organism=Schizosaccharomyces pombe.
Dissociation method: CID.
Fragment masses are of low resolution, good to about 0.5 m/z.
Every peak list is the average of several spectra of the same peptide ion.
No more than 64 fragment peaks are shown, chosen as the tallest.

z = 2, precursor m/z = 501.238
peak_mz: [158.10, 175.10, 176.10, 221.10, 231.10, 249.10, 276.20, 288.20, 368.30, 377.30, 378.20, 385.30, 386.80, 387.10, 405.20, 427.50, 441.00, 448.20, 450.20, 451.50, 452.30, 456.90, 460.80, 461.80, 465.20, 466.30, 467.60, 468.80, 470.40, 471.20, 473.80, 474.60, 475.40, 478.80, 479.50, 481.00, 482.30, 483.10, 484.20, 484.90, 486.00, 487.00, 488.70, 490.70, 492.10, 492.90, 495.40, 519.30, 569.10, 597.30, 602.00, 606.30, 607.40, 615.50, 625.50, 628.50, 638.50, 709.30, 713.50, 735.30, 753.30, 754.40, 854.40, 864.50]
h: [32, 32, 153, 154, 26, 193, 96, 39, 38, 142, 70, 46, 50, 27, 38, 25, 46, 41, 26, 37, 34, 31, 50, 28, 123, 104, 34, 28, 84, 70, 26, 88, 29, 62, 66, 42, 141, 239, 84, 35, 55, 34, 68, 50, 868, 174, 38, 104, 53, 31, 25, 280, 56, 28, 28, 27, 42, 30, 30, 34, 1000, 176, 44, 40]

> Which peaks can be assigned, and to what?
[(175.10, "y1 +R"), (276.20, "y2 +T"), (405.20, "y3 +E"), (519.30, "y4 +N"), (606.30, "y5 +S"), (753.30, "y6 +F"), (377.30, "y6++"), (854.40, "y7 +T"), (249.10, "b2 +FT"), (483.10, "b4 +FS"), (597.30, "b5 +N"), (158.10, "y1-NH3"), (735.30, "y6-H2O"), (231.10, "b2-H2O"), (465.20, "b4-H2O"), (709.30, "b6-NH3"), (221.10, "a2"), (492.10, "precursor-H2O++"), (484.20, "b4 iso1"), (607.40, "y5 iso1"), (754.40, "y6 iso1")]

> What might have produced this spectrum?
* FTFSNETR, very high, 99%